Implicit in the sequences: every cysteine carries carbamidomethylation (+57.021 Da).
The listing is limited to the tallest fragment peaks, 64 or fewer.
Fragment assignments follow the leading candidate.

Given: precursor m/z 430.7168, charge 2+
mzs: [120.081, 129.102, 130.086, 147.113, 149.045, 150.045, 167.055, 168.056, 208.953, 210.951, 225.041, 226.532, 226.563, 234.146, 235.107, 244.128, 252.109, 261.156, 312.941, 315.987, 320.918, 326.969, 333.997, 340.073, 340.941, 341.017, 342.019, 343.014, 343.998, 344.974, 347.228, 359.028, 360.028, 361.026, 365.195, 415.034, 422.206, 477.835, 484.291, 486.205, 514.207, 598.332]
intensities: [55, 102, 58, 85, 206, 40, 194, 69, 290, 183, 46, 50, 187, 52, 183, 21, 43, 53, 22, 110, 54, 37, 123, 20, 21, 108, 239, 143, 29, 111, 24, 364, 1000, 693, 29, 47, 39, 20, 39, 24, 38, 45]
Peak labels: y1 +K 147.113 | y2 +S 234.146 | y3 +I 347.228 | y4 +H 484.291 | y5 +N 598.332 | b4 514.207 | y1-18 129.102 | y1-17 130.086 | a2 235.107 | p-17(2+) 422.206 | Imm-F 120.081
Likeliest peptide: DFNHISK
Match confidence: very likely, 90%
Also possible: none found
Mods: none
Molecular formula: C38H57N11O12
Share of listed intensity explained: 14%
Backbone bonds with an ion: 5 of 6
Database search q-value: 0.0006

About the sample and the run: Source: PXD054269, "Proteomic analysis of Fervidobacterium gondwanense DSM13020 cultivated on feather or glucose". Sample from Fervidobacterium gondwanense DSM 13020. The study asks which enzymes thermophilic Fervidobacterium strains use to degrade feather keratin, comparing cells grown on chicken feather or glucose as sole carbon source. This dataset covers the non-keratinolytic strain F. gondwanense DSM 13020, used as a negative control, with both cellular proteome and exoproteome analysed by label-free shotgun proteomics. Conditions of this sample: strain: DSM 13020; genome: CP126501. The protease here was trypsin. Source instrument: Orbitrap Exploris 480.